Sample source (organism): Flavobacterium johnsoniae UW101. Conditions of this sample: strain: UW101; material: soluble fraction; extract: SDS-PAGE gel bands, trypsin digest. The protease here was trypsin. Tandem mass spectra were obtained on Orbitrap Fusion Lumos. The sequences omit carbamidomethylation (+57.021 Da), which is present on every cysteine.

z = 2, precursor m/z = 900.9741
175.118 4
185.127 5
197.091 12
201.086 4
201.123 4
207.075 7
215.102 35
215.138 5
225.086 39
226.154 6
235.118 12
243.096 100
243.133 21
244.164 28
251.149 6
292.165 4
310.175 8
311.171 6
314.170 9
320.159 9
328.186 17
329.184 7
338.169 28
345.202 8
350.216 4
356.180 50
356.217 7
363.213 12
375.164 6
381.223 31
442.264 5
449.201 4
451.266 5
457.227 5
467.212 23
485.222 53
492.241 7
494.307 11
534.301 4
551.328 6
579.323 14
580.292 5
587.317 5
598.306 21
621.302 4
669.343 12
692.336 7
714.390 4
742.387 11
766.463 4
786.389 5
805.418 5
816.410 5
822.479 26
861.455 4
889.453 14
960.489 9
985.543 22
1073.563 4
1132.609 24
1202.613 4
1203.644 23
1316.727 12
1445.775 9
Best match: [Acetyl]-EAIELAFYGATVIHPK
Confidence in the match: strong
Mods: acetylation on the N-terminus
Molecular formula: C85H129N19O24
Calculated mass: 1799.9458 Da
Error: -6.7 ppm
Matched intensity: 78%
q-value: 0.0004
From protein: Aspartokinase (Fjoh_0535, A5FMJ7)
Residues: 246-261
Protein's organism: Flavobacterium johnsoniae
Order not shown by the fragments: E1-A2, G9-V12, P15-K16
Peak annotations:
- b(2), 243.096
- b(4), 485.222
- b(3), 356.180
- b(2)-H2O, 225.086
- a(2), 215.102
- y(3), 381.223
- y(2), 244.164
- b(3)-H2O, 338.169
- y(8), 822.479
- y(10), 1132.609
- b(4)-H2O, 467.212
- y(11), 1203.644
- y(9), 985.543
- b(5), 598.306
- internal IE, 243.133
- a(3), 328.186
- b(6), 669.343
- y(3)-H2O, 363.213
- internal HP, 235.118
- y(12), 1316.727
- y(4), 494.307
- internal AIE, 314.170
- y(13), 1445.775
- internal IEL, 356.217
- y(2)-H2O, 226.154
- internal IH, 251.149
- a(4), 457.227
- internal AI, 185.127
- internal TVIH, 451.266
- b(5)-H2O, 580.292
- b(7), 816.410
- internal IE-CO, 215.138
- internal VIH, 350.216
- y(13)-H2O 2+, 714.390
- internal TV, 201.123